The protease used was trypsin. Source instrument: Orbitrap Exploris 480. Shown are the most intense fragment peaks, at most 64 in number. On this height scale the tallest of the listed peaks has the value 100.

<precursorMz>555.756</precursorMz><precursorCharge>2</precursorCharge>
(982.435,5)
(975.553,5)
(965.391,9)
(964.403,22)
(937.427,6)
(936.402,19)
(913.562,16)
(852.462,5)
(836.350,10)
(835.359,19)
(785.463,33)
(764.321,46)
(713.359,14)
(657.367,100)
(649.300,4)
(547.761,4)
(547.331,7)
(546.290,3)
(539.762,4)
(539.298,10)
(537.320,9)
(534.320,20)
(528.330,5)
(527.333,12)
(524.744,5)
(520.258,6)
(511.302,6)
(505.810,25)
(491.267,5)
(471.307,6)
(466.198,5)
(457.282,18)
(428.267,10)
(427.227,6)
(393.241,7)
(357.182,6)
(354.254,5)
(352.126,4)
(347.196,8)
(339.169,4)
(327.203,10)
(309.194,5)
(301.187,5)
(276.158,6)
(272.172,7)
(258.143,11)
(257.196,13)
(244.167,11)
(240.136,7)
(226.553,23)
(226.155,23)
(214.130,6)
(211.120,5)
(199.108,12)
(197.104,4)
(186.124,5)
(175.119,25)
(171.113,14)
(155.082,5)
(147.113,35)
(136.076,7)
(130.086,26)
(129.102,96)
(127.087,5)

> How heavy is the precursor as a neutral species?
1109.497 Da = 2 × (m/z − 1.00728).

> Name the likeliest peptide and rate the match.
ARYEEDAEK - 0.99

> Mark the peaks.
129.10 is y1-H2O+, 764.32 is b6+, 147.11 is y1+, 130.09 is y1-NH3+, 964.40 is b8+, 835.36 is b7+, 258.14 is y2-H2O+, 347.20 is y3+, 136.08 is immonium Y, 520.26 is b4+, 276.16 is y2+, 211.12 is b2-NH3+, 649.30 is b5+

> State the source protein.
Ribonuclease Y (rny, H9UDW2), residues 177 to 185.

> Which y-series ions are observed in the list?
y1, y2 and y3.

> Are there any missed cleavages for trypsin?
Missed cleavages: 1; C-terminal to R2.